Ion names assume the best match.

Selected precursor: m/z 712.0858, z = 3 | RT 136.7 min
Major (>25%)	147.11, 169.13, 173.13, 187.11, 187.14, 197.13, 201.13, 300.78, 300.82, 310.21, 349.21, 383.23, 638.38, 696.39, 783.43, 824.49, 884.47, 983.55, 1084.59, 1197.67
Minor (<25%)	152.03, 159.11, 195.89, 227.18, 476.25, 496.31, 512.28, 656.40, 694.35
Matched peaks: y8 at 884.47 | y10 at 1084.59 | y7 at 783.43 | y11 at 1197.67 | int PV at 197.13 | y1 at 147.11 | int PVI at 310.21 | int TV at 201.13 | y6 at 696.39 | int TV-CO at 173.13 | b2 at 187.11 | int PV-CO at 169.13 | y3 at 349.21 | y9 at 983.55 | b8 at 824.49 | int PVIINT at 638.38 | b4 at 383.23 | a2 at 159.11 | b5 at 496.31 | y4 at 512.28
Candidates:
* VSPVIINTIITVTSALYTTK, almost certain, 99%
Mods: none
Calculated mass: 2133.2297 Da
Error: +2.8 ppm
Share of listed intensity explained: 76%
Bond coverage: 13 of 19
Observed mass: 2133.236 Da

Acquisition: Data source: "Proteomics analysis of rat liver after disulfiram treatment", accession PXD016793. Source species: Rattus norvegicus. Recorded for this sample: strain: Sprague-Dawley; material: liver; treatment: disulfiram; dose: 100 mg/kg body weight; medium: standard diet; time: 12 weeks. Proteins were subjected to digestion with trypsin. Peptides were fragmented with HCD and the spectra were recorded on Q Exactive.